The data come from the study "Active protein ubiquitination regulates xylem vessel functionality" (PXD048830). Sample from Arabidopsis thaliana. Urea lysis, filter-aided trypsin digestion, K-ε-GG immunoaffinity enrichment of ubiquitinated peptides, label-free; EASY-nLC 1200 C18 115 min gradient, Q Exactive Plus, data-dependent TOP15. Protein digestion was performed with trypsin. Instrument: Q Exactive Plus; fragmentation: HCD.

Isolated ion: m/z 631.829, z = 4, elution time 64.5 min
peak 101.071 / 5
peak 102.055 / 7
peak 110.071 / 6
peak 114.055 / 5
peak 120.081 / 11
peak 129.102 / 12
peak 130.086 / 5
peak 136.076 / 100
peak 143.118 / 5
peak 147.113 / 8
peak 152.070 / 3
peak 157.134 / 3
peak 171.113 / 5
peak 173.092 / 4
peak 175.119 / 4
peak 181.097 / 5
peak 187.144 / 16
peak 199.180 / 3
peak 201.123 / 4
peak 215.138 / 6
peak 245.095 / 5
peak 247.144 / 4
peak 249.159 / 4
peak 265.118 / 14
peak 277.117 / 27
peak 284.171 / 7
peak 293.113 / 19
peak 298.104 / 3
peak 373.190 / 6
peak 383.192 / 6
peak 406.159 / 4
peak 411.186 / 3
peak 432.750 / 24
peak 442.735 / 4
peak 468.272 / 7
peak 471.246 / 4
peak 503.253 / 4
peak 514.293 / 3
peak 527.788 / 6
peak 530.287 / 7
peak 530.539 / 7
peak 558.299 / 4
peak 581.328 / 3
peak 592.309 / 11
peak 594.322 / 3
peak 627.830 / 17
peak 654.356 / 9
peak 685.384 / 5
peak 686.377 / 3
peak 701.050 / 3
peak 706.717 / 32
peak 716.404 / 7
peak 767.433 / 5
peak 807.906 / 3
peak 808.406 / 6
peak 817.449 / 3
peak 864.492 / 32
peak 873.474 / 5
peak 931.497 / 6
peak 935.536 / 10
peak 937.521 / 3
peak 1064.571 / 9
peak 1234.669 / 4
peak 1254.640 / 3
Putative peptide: (+42.01)-MAYEPMKPTKAGLEAPLEQIHK
Confidence: fairly confident, 90%
Other possibilities: none in contention
Modified residues: acetylation on the N-terminus
Molecular formula: C113H182N28O33S2
Calculated mass: 2523.2866 Da
Matched intensity: 53%
Measured neutral mass: 2523.287 Da
Order taken from the database: M1-A2, Y3-A11, G12-L13, E18-I20
Identified fragments: 101.071 is imm. Q; 102.055 is imm. E; 110.071 is imm. H; 129.102 is y1-H2O; 130.086 is y1-NH3; 136.076 is imm. Y; 143.118 is GL-CO internal; 147.113 is y1; 171.113 is GL internal; 245.095 is b2; 265.118 is YE-CO internal; 284.171 is y2; 293.113 is YE internal; 432.750 is y7++; 468.272 is y8++; 581.328 is PLEQI internal; 654.356 is y5; 767.433 is y6; 864.492 is y7; 935.536 is y8; 937.521 is y17-NH3++; 1064.571 is y9; 1234.669 is y11